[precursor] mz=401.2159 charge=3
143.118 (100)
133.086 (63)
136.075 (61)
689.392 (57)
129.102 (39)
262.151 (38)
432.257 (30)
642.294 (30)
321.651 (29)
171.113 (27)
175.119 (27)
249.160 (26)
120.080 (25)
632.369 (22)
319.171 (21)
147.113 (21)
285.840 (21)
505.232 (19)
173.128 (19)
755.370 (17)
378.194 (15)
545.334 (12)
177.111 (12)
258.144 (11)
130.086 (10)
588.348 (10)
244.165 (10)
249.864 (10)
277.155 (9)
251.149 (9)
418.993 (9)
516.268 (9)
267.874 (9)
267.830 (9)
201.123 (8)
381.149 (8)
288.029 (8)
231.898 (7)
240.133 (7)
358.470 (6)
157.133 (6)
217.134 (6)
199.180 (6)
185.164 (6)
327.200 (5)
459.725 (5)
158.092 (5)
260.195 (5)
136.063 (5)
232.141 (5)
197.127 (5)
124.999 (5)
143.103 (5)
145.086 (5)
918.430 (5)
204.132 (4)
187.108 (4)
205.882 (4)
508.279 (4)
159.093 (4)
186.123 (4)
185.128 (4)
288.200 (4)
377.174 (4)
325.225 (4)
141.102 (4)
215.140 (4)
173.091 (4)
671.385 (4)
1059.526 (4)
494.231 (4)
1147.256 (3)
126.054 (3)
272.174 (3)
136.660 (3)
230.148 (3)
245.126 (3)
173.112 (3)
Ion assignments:
* 175.119 = y1 +R
* 262.151 = y2 +S
* 377.174 = y3 +D
* 505.232 = y4 +Q
* 642.294 = y5 +H
* 321.651 = y5^2+
* 755.370 = y6 +L
* 378.194 = y6^2+
* 918.430 = y7 +Y
* 459.725 = y7^2+
* 516.268 = y8^2+ +L
* 171.113 = b2 +GI
* 158.092 = y1-17
* 245.126 = y2-17
* 143.118 = a2
* 381.149 = HQD internal
* 136.075 = imm(Y)
Putative IDs:
1. GILYLHQDSR 0.75
2. GLLYLHQDSR 0.25
Observed mass: 1200.626 Da

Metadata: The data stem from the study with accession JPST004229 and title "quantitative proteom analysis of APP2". The sample analysed here came from Arabidopsis thaliana. The proteins had been digested by trypsin. Instrument: Orbitrap Exploris 480 (fragmentation by HCD).